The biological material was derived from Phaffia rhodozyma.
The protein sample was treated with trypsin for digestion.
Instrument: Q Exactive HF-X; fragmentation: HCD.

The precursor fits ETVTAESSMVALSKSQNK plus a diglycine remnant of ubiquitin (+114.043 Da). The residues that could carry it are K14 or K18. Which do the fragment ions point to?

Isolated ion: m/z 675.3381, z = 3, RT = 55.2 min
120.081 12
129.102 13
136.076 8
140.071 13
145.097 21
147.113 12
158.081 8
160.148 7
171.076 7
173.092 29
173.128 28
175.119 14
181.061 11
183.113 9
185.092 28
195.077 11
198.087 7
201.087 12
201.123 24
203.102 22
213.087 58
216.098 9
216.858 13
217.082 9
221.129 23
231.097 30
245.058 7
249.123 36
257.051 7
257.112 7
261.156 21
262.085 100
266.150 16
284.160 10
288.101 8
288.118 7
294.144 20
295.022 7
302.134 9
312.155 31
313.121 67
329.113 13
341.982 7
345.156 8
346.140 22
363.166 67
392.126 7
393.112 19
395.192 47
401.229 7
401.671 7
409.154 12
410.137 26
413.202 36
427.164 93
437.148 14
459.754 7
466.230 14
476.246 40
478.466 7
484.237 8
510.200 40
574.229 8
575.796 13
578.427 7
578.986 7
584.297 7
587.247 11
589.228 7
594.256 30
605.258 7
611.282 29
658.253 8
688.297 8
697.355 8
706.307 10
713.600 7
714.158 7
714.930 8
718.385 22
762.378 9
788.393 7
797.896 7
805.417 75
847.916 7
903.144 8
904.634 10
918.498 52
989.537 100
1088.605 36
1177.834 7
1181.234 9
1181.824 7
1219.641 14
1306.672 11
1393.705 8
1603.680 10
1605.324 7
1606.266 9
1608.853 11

y_1 at 147.113 and y_4 at 476.246 can be explained by K14 but not by K18. The residue carrying it is K14: ETVTAESSMVALSK[+114.0429]SQNK.

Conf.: 99%
Peak labels:
ion	m/z
y_1-H2O	129.102
y_1	147.113
a_2	203.102
b_2-H2O	213.087
b_2	231.097
y_2	261.156
int. AES	288.118
int. TAE	302.134
b_3-H2O	312.155
b_4-H2O	413.202
y_7^2+	459.754
y_4	476.246
b_5-H2O	484.237
y_12^2+	697.355
y_5	718.385
y_6-NH3	788.393
y_6	805.417
y_15^2+	847.916
y_7	918.498
y_8	989.537
y_9	1088.605
y_10	1219.641
y_11	1306.672
y_12	1393.705